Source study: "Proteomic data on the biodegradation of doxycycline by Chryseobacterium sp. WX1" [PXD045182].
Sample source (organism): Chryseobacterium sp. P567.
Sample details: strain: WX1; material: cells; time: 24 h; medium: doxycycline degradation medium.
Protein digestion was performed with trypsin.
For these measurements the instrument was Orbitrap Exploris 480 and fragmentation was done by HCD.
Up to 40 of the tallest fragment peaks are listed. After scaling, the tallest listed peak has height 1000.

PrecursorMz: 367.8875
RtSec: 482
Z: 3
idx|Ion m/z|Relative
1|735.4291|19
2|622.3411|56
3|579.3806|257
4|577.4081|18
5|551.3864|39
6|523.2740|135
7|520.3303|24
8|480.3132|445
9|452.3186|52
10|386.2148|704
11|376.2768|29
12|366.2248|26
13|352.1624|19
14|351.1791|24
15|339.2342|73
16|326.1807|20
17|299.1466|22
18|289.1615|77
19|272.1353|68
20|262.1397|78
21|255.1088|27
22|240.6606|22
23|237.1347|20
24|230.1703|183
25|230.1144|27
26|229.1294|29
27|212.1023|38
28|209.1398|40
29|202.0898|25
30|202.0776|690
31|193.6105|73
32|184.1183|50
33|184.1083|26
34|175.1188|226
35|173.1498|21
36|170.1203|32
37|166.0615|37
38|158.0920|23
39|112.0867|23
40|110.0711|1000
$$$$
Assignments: y1 (175.1188), y2 (289.1615), y3 (386.2148), y3²⁺ (193.6105), y4 (523.2740), y4²⁺ (262.1397), y5 (622.3411), y6 (735.4291), b1²⁺ (184.1183), b2 (480.3132), b2²⁺ (240.6606), b3 (579.3806), y1-NH3 (158.0920), y2-NH3 (272.1353), a1 (339.2342), a2 (452.3186), a3 (551.3864), int PN-CO (184.1083), int VH-CO (209.1398), int PN (212.1023), int VH (237.1347), immonium H (110.0711), immonium R-NH3 (112.0867), intact tag (230.1703)
Best match: [TMT6plex]-HIVHPNR, 0.99
Modified residues: a TMT 6/10/11-plex tag on the N-terminus | Formula: C46[13C]4H81N16[15N]O11 | Monoisotopic mass: 1100.6406 Da | Precursor mass error: +0.1 ppm | Protein match: Peptidase (EU348_10510, A0A411DMJ3) | Stretches of unproven order: none